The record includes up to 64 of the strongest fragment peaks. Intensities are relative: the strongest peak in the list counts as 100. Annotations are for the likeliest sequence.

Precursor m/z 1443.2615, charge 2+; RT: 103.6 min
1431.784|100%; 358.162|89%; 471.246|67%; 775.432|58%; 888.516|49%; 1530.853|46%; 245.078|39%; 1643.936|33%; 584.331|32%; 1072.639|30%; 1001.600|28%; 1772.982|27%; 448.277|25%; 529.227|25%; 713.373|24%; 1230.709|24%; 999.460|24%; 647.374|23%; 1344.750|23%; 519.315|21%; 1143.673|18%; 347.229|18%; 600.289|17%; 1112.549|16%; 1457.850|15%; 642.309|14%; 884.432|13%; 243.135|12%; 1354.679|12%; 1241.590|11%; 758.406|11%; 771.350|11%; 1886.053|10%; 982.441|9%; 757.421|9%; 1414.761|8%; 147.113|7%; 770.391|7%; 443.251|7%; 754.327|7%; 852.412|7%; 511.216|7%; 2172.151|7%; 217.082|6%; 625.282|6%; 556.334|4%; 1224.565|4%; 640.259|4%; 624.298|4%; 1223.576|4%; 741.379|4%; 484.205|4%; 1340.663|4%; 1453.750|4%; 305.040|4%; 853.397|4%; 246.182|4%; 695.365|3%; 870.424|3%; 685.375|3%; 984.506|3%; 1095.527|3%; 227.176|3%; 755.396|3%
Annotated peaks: 147.113 [y1+] | 246.182 [y2+] | 347.229 [y3+] | 448.277 [y4+] | 519.315 [y5+] | 647.374 [y6+] | 775.432 [y7+] | 888.516 [y8+] | 1001.600 [y9+] | 1072.639 [y10+] | 1143.673 [y11+] | 1230.709 [y12+] | 1344.750 [y13+] | 1431.784 [y14+] | 1530.853 [y15+] | 1643.936 [y16+] | 1772.982 [y17+] | 1886.053 [y18+] | 2172.151 [y21+] | 245.078 [b2+] | 358.162 [b3+] | 471.246 [b4+] | 584.331 [b5+] | 713.373 [b6+] | 770.391 [b7+] | 884.432 [b8+] | 999.460 [b9+] | 1112.549 [b10+] | 1241.590 [b11+] | 1354.679 [b12+] | 1453.750 [b13+] | 757.421 [y7-H2O+] | 758.406 [y7-NH3+] | 1414.761 [y14-NH3+] | 695.365 [b6-H2O+] | 982.441 [b9-NH3+] | 1095.527 [b10-NH3+] | 1223.576 [b11-H2O+] | 1224.565 [b11-NH3+] | 217.082 [a2+] | 443.251 [a4+] | 556.334 [a5+] | 685.375 [a6+] | 227.176 [LI internal] | 243.135 [EL internal]
Possible identities:
#1 DELILEGNDIELVSNSAALIQQATTVK at M+1 | 0.90
Modified residues: none | Theoretical neutral mass: 2883.5077 Da | Explained intensity: 87% | Protein match: Large ribosomal subunit protein uL6 (RPL9, P32969) | Protein's organism: Homo sapiens | Neutral mass: 2884.508 Da (M+1 peak) | Order taken from the database: D1-E2

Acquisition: The sample under study is from Homo sapiens. Sample details: material: kidney tissue; method: LC-MS/MS, Q Exactive HF. Proteins were cut into peptides with trypsin. Fragmentation was done with HCD.